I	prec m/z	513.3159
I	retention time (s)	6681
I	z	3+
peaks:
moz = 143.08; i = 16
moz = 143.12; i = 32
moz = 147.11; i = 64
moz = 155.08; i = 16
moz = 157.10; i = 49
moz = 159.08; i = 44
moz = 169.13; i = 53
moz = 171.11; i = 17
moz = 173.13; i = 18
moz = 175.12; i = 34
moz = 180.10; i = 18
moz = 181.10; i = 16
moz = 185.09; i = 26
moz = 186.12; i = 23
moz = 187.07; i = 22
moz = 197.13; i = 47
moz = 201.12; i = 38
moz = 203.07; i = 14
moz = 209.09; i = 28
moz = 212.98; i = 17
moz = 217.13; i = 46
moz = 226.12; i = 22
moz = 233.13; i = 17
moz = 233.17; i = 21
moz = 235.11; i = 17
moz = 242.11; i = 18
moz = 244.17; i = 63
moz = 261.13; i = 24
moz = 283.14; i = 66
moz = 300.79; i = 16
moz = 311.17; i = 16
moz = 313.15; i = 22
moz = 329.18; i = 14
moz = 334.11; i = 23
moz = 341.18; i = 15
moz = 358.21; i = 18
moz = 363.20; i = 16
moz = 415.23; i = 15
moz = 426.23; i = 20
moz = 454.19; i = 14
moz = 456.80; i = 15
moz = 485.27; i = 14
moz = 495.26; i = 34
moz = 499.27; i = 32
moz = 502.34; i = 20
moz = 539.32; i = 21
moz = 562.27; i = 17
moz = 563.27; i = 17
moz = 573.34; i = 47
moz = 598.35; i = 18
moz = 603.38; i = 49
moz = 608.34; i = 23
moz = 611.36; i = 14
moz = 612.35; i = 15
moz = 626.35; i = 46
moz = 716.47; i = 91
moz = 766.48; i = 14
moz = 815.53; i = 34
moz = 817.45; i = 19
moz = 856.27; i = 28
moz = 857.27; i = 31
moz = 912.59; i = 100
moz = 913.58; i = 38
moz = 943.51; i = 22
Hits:
1. SPGASLLPVLTK[Carbamidomethyl]AVK - good, 85%
Mods: carbamidomethylation on K12
Formula: C70H124N18O20
Calculated monoisotopic mass: 1536.9239 Da
Precursor mass error: +1.3 ppm
Bond coverage: 10 of 14
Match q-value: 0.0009
Precursor neutral mass: 1536.926 Da
Ions assigned: 147.11 [y1] | 157.10 [a2] | 185.09 [b2] | 226.12 [int PGA] | 242.11 [b3] | 313.15 [b4] | 358.21 [int TK[Carbamidomethyl]A] | 426.23 [int PGASL] | 456.80 [y8²⁺] | 495.26 [b6-H2O] | 502.34 [y4] | 539.32 [int PGASLL] | 598.35 [a7] | 603.38 [y5] | 608.34 [b7-H2O] | 611.36 [b12²⁺] | 626.35 [b7] | 716.47 [y6] | 815.53 [y7] | 912.59 [y8]

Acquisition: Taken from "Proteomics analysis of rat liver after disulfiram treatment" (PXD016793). The sample derives from Rattus norvegicus. Experimental condition: strain: Sprague-Dawley; material: liver; treatment: none (standard diet alone); dose: 0 mg/kg body weight; medium: standard diet; time: 12 weeks. Digested with trypsin. The instrument in this experiment was Q Exactive; ions were fragmented by HCD.